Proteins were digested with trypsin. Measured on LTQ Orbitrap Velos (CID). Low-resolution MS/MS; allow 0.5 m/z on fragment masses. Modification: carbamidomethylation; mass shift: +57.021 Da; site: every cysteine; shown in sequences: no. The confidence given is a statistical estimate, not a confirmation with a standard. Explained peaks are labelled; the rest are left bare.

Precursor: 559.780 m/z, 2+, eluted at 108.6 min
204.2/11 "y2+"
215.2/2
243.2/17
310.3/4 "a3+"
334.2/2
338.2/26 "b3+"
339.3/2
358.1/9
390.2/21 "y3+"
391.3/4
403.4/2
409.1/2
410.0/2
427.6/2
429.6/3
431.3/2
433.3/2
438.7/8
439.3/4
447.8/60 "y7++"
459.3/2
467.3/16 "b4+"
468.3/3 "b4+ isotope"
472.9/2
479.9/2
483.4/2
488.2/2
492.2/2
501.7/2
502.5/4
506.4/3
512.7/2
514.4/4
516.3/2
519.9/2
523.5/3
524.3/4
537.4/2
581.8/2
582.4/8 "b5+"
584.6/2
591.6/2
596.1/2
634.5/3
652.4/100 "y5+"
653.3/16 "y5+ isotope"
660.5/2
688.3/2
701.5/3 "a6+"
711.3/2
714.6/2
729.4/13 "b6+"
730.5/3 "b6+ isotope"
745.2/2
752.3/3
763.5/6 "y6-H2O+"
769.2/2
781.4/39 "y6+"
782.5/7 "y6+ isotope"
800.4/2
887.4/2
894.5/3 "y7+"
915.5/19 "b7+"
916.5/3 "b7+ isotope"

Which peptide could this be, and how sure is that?
1. [Gln->pyro-Glu]-QILEDFWGK | secure, 99%

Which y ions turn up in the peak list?
y2, y3, y5, y6 and y7.

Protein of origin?
Protein NrdI (nrdI, Q601P4, Mesomycoplasma hyopneumoniae), residues 149 to 157.

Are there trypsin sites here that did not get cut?
Missed cleavages: none.